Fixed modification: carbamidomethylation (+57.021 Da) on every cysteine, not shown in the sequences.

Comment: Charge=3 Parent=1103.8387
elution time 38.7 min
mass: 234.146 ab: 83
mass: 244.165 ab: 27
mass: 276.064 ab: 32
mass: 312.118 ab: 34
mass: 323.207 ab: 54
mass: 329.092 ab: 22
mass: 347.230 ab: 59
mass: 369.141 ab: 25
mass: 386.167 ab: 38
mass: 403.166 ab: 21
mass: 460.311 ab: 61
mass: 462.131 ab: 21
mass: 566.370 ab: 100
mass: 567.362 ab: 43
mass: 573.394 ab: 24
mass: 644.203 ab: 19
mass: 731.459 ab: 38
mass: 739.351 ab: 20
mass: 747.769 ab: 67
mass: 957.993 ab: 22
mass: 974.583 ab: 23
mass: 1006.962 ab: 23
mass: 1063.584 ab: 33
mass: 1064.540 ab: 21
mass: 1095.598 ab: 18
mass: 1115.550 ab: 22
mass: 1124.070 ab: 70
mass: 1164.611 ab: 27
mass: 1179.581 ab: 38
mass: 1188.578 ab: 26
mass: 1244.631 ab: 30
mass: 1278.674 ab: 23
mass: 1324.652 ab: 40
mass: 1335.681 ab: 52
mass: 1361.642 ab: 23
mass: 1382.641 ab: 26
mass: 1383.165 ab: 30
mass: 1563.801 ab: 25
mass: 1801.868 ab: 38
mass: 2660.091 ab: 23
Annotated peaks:
m/z 234.146: y2
m/z 1124.070: y23^2
m/z 460.311: y4
m/z 347.230: y3
m/z 1335.681: y15
m/z 1324.652: y26^2
m/z 731.459: y7
m/z 1179.581: y24-17^2
m/z 312.118: b3-18
m/z 1063.584: y11
m/z 276.064: int. CD
m/z 1244.631: y25^2
m/z 1164.611: y12
m/z 1563.801: y17
m/z 369.141: b4-18
m/z 573.394: y5
m/z 1278.674: y14
m/z 1115.550: y23-17^2
m/z 957.993: y20^2
m/z 644.203: b6-18
Best match: EAEGCDCLQGFQITHS(+27.99)LGGGTGSGMGTLLISK - 35%; or anything else - 65%
Neutral mass: 3308.494 Da

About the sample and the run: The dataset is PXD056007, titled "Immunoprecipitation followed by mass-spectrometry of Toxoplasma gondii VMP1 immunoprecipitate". Organism(s): Toxoplasma gondii RH. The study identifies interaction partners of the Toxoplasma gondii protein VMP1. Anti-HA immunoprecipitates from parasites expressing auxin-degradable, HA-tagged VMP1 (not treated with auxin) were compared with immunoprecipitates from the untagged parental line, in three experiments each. Conditions of this sample: strain: RH TIR1; material: tachyzoites grown in human foreskin fibroblasts; genotype: parental (RHTIR1); treatment: no auxin (IAA); time: 48 h post-infection; extract: anti-HA immunoprecipitate. The digesting enzyme was trypsin. Fragment spectra were generated by HCD and measured on Q Exactive HF.